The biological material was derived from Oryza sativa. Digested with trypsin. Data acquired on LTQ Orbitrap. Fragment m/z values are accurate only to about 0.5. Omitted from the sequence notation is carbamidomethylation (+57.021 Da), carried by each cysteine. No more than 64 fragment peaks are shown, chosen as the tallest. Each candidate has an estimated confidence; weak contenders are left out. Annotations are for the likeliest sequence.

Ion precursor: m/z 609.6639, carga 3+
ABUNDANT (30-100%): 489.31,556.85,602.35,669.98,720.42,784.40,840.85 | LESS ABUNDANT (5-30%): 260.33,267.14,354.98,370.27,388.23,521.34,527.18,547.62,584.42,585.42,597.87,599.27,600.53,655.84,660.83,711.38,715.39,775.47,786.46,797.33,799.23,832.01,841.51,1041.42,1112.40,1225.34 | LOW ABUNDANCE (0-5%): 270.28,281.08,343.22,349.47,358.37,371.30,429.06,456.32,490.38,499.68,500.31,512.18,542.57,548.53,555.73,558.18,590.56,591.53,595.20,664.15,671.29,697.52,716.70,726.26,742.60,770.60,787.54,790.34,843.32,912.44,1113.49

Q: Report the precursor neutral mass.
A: M = (m/z − 1.00728) × 3 = 1825.970 Da.

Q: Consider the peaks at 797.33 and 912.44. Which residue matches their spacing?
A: A residue mass of 115.03, that of aspartate (D), matches the observed gap of 115.11.

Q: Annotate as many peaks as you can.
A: {"y3": 388.23, "y4": 489.31, "y5": 602.35, "y6": 715.39, "y7": 786.46, "b4": 500.31, "b7": 797.33, "b8": 912.44, "b9": 1041.42, "b9²⁺": 521.34, "b10": 1112.40, "b10²⁺": 556.85, "b12²⁺": 669.98, "b13²⁺": 720.42, "b14²⁺": 784.40, "b15²⁺": 840.85, "y3-H2O": 370.27, "y5-H2O": 584.42, "y6-H2O": 697.52, "b5-H2O": 595.20, "b12-H2O²⁺": 660.83, "b13-H2O²⁺": 711.38, "b15-H2O²⁺": 832.01, "y11-NH3²⁺ or y11-H2O²⁺": 599.27, "y4 isotope": 490.38, "y5-H2O isotope": 585.42, "y7 isotope": 787.54, "b10 isotope": 1113.49}

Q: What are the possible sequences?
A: DDLRLPSDEALLTQIK
Certainty: 0.99
Competing matches: n/a

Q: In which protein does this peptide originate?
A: Translation initiation factor 5A C-terminal domain-containing protein (OsJ_12660, B9F5T2), residues 443 to 458 (not unique: other genes encoding it, 2).